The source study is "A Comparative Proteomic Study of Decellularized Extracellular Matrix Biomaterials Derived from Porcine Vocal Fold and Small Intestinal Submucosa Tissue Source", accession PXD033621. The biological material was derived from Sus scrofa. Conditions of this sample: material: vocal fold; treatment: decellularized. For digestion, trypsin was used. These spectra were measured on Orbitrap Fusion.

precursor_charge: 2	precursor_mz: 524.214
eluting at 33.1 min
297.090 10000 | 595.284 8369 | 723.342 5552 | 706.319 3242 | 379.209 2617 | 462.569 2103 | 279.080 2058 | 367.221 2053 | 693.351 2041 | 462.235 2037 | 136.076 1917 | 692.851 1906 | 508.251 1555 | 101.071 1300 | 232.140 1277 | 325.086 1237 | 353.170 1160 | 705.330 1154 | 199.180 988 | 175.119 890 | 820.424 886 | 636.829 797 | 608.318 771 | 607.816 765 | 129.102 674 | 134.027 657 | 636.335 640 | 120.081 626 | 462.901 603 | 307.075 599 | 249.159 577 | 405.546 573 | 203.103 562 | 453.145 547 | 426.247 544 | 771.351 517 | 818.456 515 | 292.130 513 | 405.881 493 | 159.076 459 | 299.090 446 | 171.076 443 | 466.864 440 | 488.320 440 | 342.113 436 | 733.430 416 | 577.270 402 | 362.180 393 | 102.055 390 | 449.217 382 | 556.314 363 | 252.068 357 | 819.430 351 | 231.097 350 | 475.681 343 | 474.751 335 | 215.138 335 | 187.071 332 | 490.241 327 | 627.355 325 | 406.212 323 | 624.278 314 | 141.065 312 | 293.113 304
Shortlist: {"C[Carboxymethyl]YQSEFGR": 0.99}
Calculated mass: 1046.4127 Da | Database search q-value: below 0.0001 | Protein match: Annexin (ANXA7, A0A8D1H0T0) | Position in protein: 376-383 | Organism: Sus scrofa | Order not shown by the fragments: C1-Y2
Fragment assignments: y1 +R (175.119), y2 +G (232.140), y3 +F (379.209), y4 +E (508.251), y5 +S (595.284), y6 +Q (723.342), y6(2+) (362.180), b2 +C[Carboxymethyl]Y (325.086), b3 +Q (453.145), y4-H2O (490.241), y5-H2O (577.270), y6-H2O (705.330), y6-NH3 (706.319), y6-H2O(2+) (353.170), b2-H2O (307.075), a1 (134.027), a2 (297.090), int(YQ) (292.130), Imm-Q (101.071), Imm-E (102.055), Imm-F (120.081), Imm-Y (136.076)